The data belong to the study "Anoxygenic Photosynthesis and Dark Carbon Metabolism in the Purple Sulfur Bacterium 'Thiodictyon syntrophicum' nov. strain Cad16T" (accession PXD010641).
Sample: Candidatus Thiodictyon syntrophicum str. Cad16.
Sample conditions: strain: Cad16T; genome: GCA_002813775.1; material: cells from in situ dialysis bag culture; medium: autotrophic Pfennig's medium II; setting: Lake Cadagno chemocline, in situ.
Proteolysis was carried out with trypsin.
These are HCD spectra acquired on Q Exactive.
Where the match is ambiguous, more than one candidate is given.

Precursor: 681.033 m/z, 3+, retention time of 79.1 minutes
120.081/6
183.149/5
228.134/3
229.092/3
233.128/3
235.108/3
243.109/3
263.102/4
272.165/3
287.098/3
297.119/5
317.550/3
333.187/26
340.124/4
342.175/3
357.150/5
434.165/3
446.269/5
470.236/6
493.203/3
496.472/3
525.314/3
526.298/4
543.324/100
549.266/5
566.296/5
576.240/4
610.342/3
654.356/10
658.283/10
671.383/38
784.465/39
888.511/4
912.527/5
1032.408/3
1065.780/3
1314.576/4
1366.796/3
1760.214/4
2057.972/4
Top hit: FDGNAAVLLNNQLQPIGTR (secure)
Backbone bonds with an ion: 9 of 18
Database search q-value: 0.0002
Species: Candidatus Thiodictyon
Order not fixed by the main ion series: F1-D2, G3-N4, V7-N11, G17-R19
Interpreted peaks:
* 543.32 = y5
* 784.47 = y7
* 671.38 = y6
* 333.19 = y3
* 654.36 = y6-NH3
* 658.28 = b7-NH3
* 120.08 = imm. F
* 470.24 = internal-LNNQ
* 446.27 = y4
* 357.15 = internal-NNQ
* 912.53 = y8
* 576.24 = b6
* 526.30 = y5-NH3
* 263.10 = b2
* 272.17 = y5 2+
* 235.11 = a2
* 243.11 = internal-NQ
* 287.10 = internal-DGN
* 525.31 = y5-H2O
* 228.13 = internal-LN
* 229.09 = internal-NN
* 434.17 = b4
* 342.18 = internal-LNN